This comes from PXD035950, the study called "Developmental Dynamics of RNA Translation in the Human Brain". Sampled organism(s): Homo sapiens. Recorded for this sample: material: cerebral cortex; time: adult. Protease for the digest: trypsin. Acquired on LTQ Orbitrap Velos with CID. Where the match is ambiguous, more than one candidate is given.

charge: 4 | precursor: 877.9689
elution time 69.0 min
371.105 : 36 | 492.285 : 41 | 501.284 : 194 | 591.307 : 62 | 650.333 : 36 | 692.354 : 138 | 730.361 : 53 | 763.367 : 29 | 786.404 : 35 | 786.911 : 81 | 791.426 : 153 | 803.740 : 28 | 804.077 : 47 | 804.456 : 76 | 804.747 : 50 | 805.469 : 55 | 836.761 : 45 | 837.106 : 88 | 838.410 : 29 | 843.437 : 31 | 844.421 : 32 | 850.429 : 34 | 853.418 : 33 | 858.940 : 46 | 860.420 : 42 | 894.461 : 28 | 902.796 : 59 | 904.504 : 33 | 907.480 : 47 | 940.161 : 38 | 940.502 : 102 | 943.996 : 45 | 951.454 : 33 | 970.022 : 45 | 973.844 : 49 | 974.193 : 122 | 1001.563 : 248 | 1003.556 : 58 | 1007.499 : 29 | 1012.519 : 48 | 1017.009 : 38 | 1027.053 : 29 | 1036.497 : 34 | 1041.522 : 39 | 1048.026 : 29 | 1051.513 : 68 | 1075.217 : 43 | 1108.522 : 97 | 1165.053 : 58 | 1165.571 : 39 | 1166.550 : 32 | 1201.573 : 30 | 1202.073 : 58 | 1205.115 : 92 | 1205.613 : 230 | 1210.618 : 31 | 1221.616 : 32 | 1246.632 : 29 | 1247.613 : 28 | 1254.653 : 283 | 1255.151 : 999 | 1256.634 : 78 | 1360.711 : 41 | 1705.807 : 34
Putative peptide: LIQHAQIPPEDSEIITNMAHLGVPIVTDSTLR
Estimated confidence: 90%
Error: +2.0 ppm
Explained intensity: 38%
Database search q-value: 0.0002
Measured neutral mass: 3507.846 Da
Residues whose order the peaks leave open: L1-H4, A5-Q6, I7-I14, I15-A19, H20-G22, D28-R32
Fragment assignments:
371.105 : 36 ? | 492.285 : 41 b_4 | 501.284 : 194 y_9^2 | 591.307 : 62 y_5 | 650.333 : 36 ? | 692.354 : 138 y_6 | 730.361 : 53 ? | 763.367 : 29 ? | 786.404 : 35 b_14^2 | 786.911 : 81 ? | 791.426 : 153 y_7 | 803.740 : 28 b_22^3 | 804.077 : 47 b_22^3 iso1 | 804.456 : 76 ? | 804.747 : 50 ? | 805.469 : 55 ? | 836.761 : 45 b_23^3 | 837.106 : 88 ? | 838.410 : 29 ? | 843.437 : 31 ? | 844.421 : 32 ? | 850.429 : 34 ? | 853.418 : 33 ? | 858.940 : 46 ? | 860.420 : 42 ? | 894.461 : 28 ? | 902.796 : 59 ? | 904.504 : 33 y_8 | 907.480 : 47 ? | 940.161 : 38 y_26^3 | 940.502 : 102 y_26^3 iso1 | 943.996 : 45 ? | 951.454 : 33 ? | 970.022 : 45 ? | 973.844 : 49 ? | 974.193 : 122 ? | 1001.563 : 248 y_9 | 1003.556 : 58 ? | 1007.499 : 29 b_18-17^2 | 1012.519 : 48 ? | 1017.009 : 38 ? | 1027.053 : 29 ? | 1036.497 : 34 ? | 1041.522 : 39 ? | 1048.026 : 29 ? | 1051.513 : 68 b_19^2 | 1075.217 : 43 ? | 1108.522 : 97 ? | 1165.053 : 58 ? | 1165.571 : 39 ? | 1166.550 : 32 ? | 1201.573 : 30 ? | 1202.073 : 58 ? | 1205.115 : 92 b_22^2 | 1205.613 : 230 b_22^2 iso1 | 1210.618 : 31 ? | 1221.616 : 32 ? | 1246.632 : 29 ? | 1247.613 : 28 y_23-17^2 | 1254.653 : 283 b_23^2 | 1255.151 : 999 ? | 1256.634 : 78 ? | 1360.711 : 41 ? | 1705.807 : 34 ?